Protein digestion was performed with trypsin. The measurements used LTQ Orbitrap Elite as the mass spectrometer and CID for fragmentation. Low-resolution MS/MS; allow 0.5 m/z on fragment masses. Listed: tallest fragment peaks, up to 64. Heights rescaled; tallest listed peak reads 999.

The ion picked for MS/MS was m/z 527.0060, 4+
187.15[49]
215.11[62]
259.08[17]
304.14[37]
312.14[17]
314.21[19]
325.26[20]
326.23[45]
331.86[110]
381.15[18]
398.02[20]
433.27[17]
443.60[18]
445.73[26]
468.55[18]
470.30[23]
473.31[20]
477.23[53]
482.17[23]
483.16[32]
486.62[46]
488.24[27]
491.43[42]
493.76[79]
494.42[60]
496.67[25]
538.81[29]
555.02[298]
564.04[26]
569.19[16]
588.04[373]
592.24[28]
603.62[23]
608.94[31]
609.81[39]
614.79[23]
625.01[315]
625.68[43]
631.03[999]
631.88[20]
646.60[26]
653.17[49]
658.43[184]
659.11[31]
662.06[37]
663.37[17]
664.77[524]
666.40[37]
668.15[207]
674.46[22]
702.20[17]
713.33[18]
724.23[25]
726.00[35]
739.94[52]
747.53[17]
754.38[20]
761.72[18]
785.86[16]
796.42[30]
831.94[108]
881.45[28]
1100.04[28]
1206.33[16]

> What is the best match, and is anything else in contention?
ITEVALM[Oxidation]GHLSC[Carbamidomethyl]DTKEER (very strong, 99%)

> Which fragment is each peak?
304.14 y2; 331.86 y5++; 666.40 y11++; 739.94 y12++; 796.42 y13++; 831.94 y14++; 555.02 y14+++; 881.45 y15++; 588.04 y15+++; 631.03 y16+++; 215.11 b2; 625.01 y16-H2O+++; 326.23 b3-H2O; 187.15 a2; 664.77 b12++ or y17+++

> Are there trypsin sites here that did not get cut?
1 found, after K15.

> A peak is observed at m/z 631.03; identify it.
The signal at m/z 631.03 is annotated y16+++: the last 16 residues (EVALMGHLSCDTKEER), charge 3+.

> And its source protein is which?
Apolipoprotein B-100 (APOB, P04114), residues 1101 to 1118.

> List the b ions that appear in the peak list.
b2.